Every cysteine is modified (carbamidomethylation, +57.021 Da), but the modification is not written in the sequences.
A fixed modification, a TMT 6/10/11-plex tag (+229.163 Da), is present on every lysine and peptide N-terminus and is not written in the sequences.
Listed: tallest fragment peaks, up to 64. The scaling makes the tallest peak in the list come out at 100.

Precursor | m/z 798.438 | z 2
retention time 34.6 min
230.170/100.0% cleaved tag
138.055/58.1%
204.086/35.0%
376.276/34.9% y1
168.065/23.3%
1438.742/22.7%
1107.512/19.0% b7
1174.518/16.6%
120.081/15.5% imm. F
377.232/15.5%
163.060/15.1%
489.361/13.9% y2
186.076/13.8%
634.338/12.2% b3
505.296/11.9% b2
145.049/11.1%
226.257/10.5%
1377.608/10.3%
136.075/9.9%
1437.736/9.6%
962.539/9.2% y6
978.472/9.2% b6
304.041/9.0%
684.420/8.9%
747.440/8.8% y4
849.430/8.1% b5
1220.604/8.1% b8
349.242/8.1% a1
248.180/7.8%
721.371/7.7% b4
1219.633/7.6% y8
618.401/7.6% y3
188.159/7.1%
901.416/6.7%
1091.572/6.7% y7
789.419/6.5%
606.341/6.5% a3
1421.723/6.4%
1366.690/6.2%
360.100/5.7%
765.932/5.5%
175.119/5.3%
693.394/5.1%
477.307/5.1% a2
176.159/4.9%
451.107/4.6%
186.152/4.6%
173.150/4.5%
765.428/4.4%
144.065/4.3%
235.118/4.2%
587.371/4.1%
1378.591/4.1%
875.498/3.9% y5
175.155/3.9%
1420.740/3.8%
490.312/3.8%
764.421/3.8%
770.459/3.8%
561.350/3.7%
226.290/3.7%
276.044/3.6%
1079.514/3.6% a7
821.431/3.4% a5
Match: FQESQEEIK
Probability: 0.99
Molecular formula: C65[13C]8H116N14[15N]2O23 | Share of listed intensity explained: 44% | Backbone bonds with an ion: 8 of 8 | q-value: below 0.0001 | Neutral mass: 1594.861 Da | Residues the ladder does not order: none

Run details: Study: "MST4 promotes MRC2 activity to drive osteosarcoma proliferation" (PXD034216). The material is from Homo sapiens. Cell pellets lysed in SDT buffer, FASP trypsin digestion, TMT 6-plex labelling, high-pH reverse-phase fractionation, nanoLC C18 separation, Orbitrap data-dependent top10 HCD acquisition in positive mode. Recorded for this sample: strain: SaOS-2; material: osteosarcoma cells; tmt mix: MST4 overexpression and empty vector control, three replicates each. Proteolytic enzyme: trypsin. Setup: Orbitrap Fusion, HCD.